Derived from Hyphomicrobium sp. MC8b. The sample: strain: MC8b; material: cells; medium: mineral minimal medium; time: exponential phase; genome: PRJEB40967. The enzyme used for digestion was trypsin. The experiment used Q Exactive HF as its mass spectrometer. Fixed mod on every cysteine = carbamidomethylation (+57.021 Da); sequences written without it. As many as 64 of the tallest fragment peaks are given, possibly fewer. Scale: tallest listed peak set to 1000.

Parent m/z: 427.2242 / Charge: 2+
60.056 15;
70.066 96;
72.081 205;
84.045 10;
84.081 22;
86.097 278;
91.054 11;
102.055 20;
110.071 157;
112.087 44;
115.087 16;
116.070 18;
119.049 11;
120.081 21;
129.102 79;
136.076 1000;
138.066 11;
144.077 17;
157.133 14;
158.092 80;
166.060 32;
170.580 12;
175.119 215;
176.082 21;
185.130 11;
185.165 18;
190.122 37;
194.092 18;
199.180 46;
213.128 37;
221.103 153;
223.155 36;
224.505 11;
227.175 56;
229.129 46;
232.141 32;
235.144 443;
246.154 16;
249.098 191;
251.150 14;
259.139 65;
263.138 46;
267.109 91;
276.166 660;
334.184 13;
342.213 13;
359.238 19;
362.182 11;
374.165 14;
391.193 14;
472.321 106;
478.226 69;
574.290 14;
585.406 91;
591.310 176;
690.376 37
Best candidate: YVISDTR
ID confidence: 99%
PTMs: none
Chemical formula: C37H60N10O13
Intensity explained: 67%
Backbone bonds with an ion: 6 of 6
Precursor neutral mass: 852.434 Da
Stretches of unproven order: none
Fragment assignments: 72.081 imm(V) | 86.097 imm(L/I) | 112.087 imm(R-NH3) | 136.076 imm(Y) | 158.092 y1-NH3 | 175.119 y1 | 235.144 a2 | 259.139 y2-NH3 | 263.138 b2 | 276.166 y2 | 374.165 y3-NH3 | 391.193 y3 | 478.226 y4 | 591.310 y5 | 690.376 y6